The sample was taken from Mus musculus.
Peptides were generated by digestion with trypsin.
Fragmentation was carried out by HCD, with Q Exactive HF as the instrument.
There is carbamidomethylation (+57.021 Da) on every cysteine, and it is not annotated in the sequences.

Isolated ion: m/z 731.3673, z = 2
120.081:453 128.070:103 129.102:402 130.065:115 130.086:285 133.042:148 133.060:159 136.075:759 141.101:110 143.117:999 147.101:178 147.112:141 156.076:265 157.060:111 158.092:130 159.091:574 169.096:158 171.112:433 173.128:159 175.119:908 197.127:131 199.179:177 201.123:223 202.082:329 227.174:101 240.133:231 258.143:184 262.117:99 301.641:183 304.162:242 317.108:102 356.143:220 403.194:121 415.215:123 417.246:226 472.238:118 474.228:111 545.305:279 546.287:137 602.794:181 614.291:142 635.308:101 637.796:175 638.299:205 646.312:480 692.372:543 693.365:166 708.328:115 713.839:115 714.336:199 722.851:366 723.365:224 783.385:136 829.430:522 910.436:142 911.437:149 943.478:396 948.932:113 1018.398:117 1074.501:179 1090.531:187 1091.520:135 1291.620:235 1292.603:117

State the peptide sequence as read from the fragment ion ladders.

Precursor (2+) at m/z 731.3673: neutral mass 1460.720 Da.

The y-ion series, read from the C-terminus, with a start of 19.018 (water plus a proton):
y1 175.119: +156.101 = R
y2 304.162: +129.043 = E
y3 417.246: +113.084 = L/I
y4 545.305: +128.059 = Q
y5 692.372: +147.067 = F
y6 829.430: +137.058 = H
y7 943.478: +114.048 = N
y8 1090.531: +147.053 = F
y10 1291.620: +201.089 = a gap that fits N + S (order open)
Difference between MH+ and the last y ion: 170.11 = a gap that fits A + V, or G + L/I (order open)

We read the b series from the N-terminus, starting from a proton (1.007):
b2 171.112: +170.105 = a gap that fits A + V, or G + L/I (order open)
b3 258.143: +87.031 = S

Given the precursor mass, the b ion at 258.143 and the y ion at 1090.531 break bonds that are 114.06 apart: N

Putting the steps together: <gap 170.105>SNFNHFQLER. This is not a full sequence. Leu and Ile weigh the same, so both are written L.

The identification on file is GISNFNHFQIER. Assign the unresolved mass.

The gap of 170.105 is GI, calculated 170.106.
Its calculated mass is 1460.716 Da, and the precursor gives 1460.720.

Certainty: secure, 99%
Annotated peaks:
y1 +R	175.119
y2 +E	304.162
y3 +I	417.246
y4 +Q	545.305
y5 +F	692.372
y6 +H	829.430
y6++	415.215
y7 +N	943.478
y7++	472.238
y8 +F	1090.531
y9++ +N	602.794
y10 +S	1291.620
y10++	646.312
b2 +GI	171.112
b3 +S	258.143
y1-NH3	158.092
y10-NH3++	637.796
b3-H2O	240.133
b11-H2O++	635.308
a2	143.117
prec-NH3++	722.851
int IS-CO	173.128
int IS	201.123
int SN	202.082
int NF	262.117
immonium F	120.081
y10-NH3++ M+1	638.299